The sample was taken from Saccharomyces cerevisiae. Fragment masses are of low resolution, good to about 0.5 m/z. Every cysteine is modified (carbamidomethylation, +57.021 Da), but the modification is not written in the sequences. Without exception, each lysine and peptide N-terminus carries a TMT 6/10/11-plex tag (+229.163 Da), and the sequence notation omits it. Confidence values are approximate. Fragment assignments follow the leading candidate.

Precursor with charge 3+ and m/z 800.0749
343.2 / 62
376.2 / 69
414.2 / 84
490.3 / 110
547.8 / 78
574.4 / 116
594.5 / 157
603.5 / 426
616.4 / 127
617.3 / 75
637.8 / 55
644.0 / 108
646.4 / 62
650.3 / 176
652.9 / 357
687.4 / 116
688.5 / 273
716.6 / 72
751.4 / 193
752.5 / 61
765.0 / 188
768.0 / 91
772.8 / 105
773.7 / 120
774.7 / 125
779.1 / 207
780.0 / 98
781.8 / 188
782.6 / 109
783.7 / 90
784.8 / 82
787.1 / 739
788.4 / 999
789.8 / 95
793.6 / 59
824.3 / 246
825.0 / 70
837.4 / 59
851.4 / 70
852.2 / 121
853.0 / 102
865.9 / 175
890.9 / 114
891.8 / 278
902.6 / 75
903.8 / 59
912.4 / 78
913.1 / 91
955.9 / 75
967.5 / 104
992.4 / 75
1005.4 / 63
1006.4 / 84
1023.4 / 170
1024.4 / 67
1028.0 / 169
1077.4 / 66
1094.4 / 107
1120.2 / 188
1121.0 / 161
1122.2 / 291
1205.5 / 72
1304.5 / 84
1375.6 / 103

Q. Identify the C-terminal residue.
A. K (lysine).

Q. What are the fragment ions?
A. 376.2 y1, 414.2 b2, 490.3 y2, 547.8 y8(2+), 594.5 b9-H2O(2+), 603.5 b9(2+), 644.0 b10-H2O(2+), 646.4 b4, 650.3 y3, 652.9 b10(2+), 688.5 b11(2+), 751.4 y4, 752.5 y4 M+1, 765.0 b13-H2O(2+), 773.7 b13(2+), 824.3 b14(2+), 852.2 y5, 865.9 b15-H2O(2+), 1005.4 y7-H2O, 1006.4 y7-NH3, 1023.4 y7, 1024.4 y7 M+1, 1077.4 y8-NH3, 1094.4 y8, 1205.5 b9, 1304.5 b10, 1375.6 b11

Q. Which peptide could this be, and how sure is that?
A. AITMTNTNEVAGNTTCNK
Probability correct: 99%

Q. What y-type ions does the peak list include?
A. y1, y2, y3, y4, y5, y7 and y8.

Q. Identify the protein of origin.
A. Dual specificity protein phosphatase PPS1 (PPS1, P38148), residues 640 to 657.

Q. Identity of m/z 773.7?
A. Ion: b13(2+). m/z: 773.7. Corresponds to the first 13 residues (AITMTNTNEVAGN), charge 2+.

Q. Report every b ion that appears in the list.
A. b2, b4, b9, b10, b11, b13 and b14.